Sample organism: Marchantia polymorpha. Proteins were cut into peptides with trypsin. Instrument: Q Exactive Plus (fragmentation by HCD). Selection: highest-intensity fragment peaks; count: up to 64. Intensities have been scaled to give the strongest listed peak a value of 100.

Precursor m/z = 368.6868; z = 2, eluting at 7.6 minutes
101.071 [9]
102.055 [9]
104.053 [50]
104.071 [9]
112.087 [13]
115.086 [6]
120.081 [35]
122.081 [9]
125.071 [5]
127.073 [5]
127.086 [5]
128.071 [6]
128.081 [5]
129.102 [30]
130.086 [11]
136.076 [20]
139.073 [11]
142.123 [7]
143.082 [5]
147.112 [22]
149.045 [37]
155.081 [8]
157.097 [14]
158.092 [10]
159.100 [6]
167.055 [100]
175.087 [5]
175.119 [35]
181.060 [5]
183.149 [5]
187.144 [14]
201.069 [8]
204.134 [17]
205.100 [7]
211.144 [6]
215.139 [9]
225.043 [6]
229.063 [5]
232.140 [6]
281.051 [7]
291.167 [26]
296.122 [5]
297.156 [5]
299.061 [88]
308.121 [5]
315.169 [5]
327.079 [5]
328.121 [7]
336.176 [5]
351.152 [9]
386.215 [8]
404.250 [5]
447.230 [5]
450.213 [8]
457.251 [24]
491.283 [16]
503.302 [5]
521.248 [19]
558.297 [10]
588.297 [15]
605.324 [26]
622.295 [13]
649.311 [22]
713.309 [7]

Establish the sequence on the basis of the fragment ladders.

A precursor at m/z 368.6868 with charge 2+ means a neutral mass of 735.359 Da.

y ladder, read from the C-terminal end, beginning with water plus a proton (19.018):
y1 147.112: +128.094 = K
y2 204.134: +57.022 = G
y3 291.167: +87.033 = S
y4 404.250: +113.083 = L/I
y5 491.283: +87.033 = S
y6 605.324: +114.041 = N
Difference between MH+ and the last y ion: 131.04 = M

The matching sequence is MNSISGK, which has a calculated mass of 735.359 Da. These steps cannot tell L from I.

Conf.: 99%
Fragment matches: 104.053 imm(M), 129.102 y1-H2O, 130.086 y1-NH3, 147.112 y1, 204.134 y2, 229.063 b2-NH3, 291.167 y3, 297.156 int. NSI-H2O, 315.169 int. NSI, 404.250 y4, 491.283 y5, 588.297 y6-NH3, 605.324 y6